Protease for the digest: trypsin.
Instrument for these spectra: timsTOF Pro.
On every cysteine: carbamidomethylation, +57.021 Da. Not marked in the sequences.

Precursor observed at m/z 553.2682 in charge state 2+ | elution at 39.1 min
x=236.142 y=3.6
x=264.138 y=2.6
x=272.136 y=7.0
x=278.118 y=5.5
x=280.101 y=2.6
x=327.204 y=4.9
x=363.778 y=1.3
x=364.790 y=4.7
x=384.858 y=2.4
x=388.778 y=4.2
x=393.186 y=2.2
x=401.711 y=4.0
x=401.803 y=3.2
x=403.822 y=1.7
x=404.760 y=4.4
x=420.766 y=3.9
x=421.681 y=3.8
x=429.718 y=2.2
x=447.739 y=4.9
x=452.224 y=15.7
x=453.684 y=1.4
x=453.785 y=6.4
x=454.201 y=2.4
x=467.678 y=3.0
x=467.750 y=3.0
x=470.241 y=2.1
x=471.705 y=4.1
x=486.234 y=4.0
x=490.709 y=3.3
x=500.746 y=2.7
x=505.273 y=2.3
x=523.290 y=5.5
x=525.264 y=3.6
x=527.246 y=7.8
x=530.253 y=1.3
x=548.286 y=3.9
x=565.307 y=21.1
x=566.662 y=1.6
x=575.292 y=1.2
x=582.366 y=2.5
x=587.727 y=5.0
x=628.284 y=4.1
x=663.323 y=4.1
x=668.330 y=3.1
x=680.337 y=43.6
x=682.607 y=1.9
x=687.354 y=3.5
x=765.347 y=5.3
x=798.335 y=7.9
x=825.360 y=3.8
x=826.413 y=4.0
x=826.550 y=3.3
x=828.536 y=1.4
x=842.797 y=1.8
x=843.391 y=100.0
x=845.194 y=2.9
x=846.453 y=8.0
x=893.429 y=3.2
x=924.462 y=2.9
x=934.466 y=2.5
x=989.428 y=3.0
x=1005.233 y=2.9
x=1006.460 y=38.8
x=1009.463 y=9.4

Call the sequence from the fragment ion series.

Neutral mass 1104.522 Da (precursor m/z 553.2682, 2+).

We read the y series from the C-terminus, starting from water plus a proton (19.018):
y? 452.224: +433.206 = a gap that this step does not resolve
y? 565.307: +113.083 = L/I
y? 680.337: +115.030 = D
y? 843.391: +163.054 = Y
y? 1006.460: +163.069 = Y
The last y ion falls 99.07 short of MH+, which corresponds to V

Putting the steps together: VYYDL<gap 433.206>. This is not a full sequence. L = Leu or Ile.

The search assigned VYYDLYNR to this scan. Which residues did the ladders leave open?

433.206 Da is YNR, whose residues add up to 433.207.
Its calculated mass is 1104.524 Da, and the precursor gives 1104.522.

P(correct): 0.99
Fragment ions: 272.136 y2-NH3 | 452.224 y3 | 548.286 y4-NH3 | 565.307 y4 | 680.337 y5 | 843.391 y6 | 989.428 y7-NH3 | 1006.460 y7